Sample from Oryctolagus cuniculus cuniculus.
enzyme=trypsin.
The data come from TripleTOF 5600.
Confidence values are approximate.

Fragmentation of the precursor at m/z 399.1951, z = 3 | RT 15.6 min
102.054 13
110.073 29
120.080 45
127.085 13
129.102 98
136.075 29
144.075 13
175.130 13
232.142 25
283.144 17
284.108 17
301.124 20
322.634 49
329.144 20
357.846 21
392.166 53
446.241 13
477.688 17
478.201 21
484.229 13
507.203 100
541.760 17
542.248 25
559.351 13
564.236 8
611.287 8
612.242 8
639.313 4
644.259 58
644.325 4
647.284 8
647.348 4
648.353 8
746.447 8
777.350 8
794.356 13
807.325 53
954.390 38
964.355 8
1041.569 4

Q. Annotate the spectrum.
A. y_4 (507.20) | y_5 (644.26) | y_6 (807.33) | y_5^2+ (322.63) | imm. F (120.08) | y_7 (954.39) | imm. H (110.07) | imm. Y (136.08)

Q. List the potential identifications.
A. IKFYHDGRC(+57.02)
Match probability: 0.99
Close rivals: nothing close

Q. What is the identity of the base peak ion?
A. The peak at m/z 507.203 belongs to y_4, i.e. the last 4 residues (DGRC), charge 1+.

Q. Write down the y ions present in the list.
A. y4, y5, y6 and y7.

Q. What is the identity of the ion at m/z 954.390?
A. m/z 954.390, ion y_7, the last 7 residues (FYHDGRC), charge 1+.